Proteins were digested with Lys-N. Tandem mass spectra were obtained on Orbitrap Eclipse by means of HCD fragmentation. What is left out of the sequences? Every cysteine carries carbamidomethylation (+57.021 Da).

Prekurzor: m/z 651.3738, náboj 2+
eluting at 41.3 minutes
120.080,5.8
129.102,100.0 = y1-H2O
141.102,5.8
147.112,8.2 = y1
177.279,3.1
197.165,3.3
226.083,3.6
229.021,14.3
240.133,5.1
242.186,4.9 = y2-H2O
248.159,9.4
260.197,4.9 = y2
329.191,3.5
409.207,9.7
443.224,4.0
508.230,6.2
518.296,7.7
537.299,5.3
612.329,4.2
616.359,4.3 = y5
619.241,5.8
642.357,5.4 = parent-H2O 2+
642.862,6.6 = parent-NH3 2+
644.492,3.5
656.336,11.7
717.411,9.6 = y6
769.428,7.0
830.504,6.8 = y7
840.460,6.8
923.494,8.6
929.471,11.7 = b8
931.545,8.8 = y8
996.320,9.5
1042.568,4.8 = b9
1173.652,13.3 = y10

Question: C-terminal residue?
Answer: Lysine, K.

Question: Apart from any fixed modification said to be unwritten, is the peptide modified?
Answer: Negative.

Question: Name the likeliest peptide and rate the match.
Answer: {"KNQTLTENLLK": 0.99}

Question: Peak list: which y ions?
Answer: y1, y2, y5, y6, y7, y8 and y10.